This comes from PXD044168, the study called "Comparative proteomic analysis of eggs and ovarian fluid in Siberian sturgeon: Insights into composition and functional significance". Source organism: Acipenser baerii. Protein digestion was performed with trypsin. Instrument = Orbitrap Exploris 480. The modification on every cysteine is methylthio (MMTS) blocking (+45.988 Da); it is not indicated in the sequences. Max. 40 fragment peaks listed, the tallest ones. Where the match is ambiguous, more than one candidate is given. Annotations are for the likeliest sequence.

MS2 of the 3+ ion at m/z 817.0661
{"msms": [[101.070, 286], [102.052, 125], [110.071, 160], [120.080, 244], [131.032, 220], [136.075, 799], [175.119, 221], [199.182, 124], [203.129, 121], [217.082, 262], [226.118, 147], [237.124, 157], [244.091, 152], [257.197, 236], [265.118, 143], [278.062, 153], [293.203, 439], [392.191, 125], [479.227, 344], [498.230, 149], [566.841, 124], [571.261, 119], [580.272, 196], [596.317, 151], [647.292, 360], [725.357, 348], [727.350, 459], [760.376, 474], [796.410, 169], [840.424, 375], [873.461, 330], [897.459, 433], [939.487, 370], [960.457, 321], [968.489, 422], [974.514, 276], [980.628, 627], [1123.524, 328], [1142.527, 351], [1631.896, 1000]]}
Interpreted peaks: 175.119: y1 | 596.317: y5 | 725.357: y6 | 796.410: y7 | 897.459: y8 | 968.489: y9 | 960.457: b8 | 1123.524: b9 | 101.070: immonium Q | 110.071: immonium H | 120.080: immonium F | 136.075: immonium Y
Top hit: DLHNLYGFYVQMATAEGQVHR (probable)
Mods: none
Calculated monoisotopic mass: 2448.1645 Da
Precursor error: +4.9 ppm
Matched intensity: 33%
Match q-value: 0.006
Protein match: Neutral alpha-glucosidase AB (GANAB, A0AAD8CQL2)
Neutral mass: 2448.176 Da